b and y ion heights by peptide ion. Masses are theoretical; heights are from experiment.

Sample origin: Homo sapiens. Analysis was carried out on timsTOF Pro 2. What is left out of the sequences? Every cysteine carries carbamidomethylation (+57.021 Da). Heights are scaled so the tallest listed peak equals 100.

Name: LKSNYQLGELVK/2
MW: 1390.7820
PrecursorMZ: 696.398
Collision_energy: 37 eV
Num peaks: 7
246.181 45 y2
545.329 100 y5
658.413 75 y6
734.383 22 b6
949.535 45 y8
1063.578 87 y9
1150.610 18 y10

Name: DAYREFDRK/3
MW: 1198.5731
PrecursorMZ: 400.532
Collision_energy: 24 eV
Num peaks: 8
303.214 96 y2
418.241 63 y3
425.730 84 y6++
507.262 59 y7++
542.780 25 y8++
565.309 25 y4
694.352 100 y5
782.347 26 b6

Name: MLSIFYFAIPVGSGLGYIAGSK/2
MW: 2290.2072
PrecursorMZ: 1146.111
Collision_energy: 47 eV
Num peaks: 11
475.287 25 y5
638.351 10 y6
755.380 22 b6
973.485 54 b8
1009.531 11 y11
1086.569 28 b9
1108.600 34 y12
1205.652 100 y13
1282.690 21 b11
1318.737 28 y14
1389.774 12 y15

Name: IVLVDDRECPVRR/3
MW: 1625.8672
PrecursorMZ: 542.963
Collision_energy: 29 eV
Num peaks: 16
213.160 45 b2
326.244 39 b3
344.190 96 y5++
408.711 60 y6++
430.288 17 y3
486.761 73 y7++
544.275 100 y8++
599.300 71 b10++
601.788 19 y9++
651.323 73 y10++
655.366 9 b6
687.372 8 y5
707.865 36 y11++
726.885 35 b12++
757.399 8 y12++
816.414 17 y6

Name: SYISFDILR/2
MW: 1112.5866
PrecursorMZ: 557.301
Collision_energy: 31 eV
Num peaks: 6
251.103 31 b2
401.287 57 y3
516.314 51 y4
663.382 81 y5
750.414 100 y6
863.499 65 y7

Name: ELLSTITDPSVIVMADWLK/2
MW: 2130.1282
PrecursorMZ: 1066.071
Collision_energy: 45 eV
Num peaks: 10
356.218 100 b3
443.250 16 b4
544.298 17 b5
561.303 15 y4
758.429 33 b7
763.381 15 y6
873.456 27 b8
1258.686 16 y11
1373.713 95 y12
1474.761 40 y13

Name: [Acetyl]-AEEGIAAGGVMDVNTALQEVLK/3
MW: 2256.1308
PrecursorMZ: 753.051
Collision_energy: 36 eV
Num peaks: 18
359.265 14 y3
372.140 70 b3
429.162 100 b4
488.308 21 y4
542.246 30 b5
613.283 16 b6
615.340 8 y11++
616.366 28 y5
729.451 45 y6
798.363 14 b9
800.488 22 y7
901.535 13 y8
1008.028 37 y20++
1015.578 22 y9
1114.647 30 y10
1229.674 14 y11
1360.714 7 y12
1516.804 17 y14

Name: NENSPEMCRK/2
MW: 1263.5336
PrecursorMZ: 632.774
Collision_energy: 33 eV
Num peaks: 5
358.136 100 b3
463.245 58 y3
594.285 41 y4
820.380 27 y6
1021.455 28 y8

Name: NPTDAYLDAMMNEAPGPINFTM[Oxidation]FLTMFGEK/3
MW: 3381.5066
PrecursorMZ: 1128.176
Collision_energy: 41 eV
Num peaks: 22
333.177 43 y3
480.245 86 y4
499.215 59 b5
611.286 43 y5
662.278 49 b6
775.362 48 b7
825.417 23 y7
846.412 29 y14++
890.389 48 b8
923.449 46 y16++
958.968 30 y17++
961.426 28 b9
972.486 21 y8
1092.467 37 b10
1119.521 100 y9
1146.031 21 y20++
1220.569 10 y10
1223.507 44 b11
1304.583 31 y23++
1466.593 31 b13
1537.630 11 b14
1691.817 9 y14

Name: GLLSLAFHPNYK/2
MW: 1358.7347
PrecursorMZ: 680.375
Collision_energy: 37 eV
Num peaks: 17
284.197 10 b3
310.176 18 y2
371.229 9 b4
424.219 15 y3
484.313 10 b5
521.272 100 y4
555.350 1 b6
658.331 18 y5
702.419 6 b7
805.399 11 y6
839.477 2 b8
876.436 17 y7
936.530 4 b9
989.520 14 y8
1050.573 1 b10
1076.552 22 y9
1189.636 6 y10

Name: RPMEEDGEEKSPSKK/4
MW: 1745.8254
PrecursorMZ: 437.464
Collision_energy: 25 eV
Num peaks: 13
254.161 100 b2
362.240 45 y3
385.202 49 b3
459.293 42 y4
495.267 28 y9++
514.244 41 b4
546.325 47 y5
552.780 45 y10++
617.302 53 y11++
643.287 50 b5
674.420 46 y6
803.462 11 y7
989.526 62 y9

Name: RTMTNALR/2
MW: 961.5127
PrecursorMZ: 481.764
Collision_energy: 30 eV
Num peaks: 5
389.197 67 b3
604.287 86 b5
675.324 51 b6
705.371 100 y6
806.419 43 y7

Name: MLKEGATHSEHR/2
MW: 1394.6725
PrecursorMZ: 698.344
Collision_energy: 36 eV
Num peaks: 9
312.178 65 y2
502.269 12 b4
528.253 39 y4
665.311 100 y5
766.359 13 y6
868.435 15 b8
894.418 33 y8
1023.460 30 y9
1221.568 15 b11